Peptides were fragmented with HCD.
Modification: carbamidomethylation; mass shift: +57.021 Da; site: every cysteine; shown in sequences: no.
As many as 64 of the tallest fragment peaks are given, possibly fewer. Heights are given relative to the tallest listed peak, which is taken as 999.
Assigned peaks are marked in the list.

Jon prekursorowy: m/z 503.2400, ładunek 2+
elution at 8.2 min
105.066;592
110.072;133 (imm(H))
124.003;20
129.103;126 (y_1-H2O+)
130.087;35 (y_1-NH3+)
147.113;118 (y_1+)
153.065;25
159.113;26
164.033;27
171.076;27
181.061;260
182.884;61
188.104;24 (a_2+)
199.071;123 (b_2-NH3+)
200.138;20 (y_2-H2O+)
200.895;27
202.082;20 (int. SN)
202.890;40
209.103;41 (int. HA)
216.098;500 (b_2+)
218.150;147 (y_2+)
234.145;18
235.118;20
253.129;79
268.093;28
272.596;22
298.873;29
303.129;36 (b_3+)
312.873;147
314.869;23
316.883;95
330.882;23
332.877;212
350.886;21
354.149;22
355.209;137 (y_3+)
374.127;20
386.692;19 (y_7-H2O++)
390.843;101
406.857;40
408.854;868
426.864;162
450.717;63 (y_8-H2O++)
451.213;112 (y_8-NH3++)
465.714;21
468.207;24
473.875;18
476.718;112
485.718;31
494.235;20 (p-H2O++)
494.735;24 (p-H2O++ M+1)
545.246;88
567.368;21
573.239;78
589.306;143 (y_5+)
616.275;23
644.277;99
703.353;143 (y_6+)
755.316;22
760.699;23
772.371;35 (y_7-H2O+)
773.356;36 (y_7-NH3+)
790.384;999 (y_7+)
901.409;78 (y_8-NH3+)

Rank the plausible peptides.
SQSNSFHAK
Certainty: 90%

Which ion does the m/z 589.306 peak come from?
Ion y_5+ is the peak at m/z 589.306: the last 5 residues (SFHAK), charge 1+.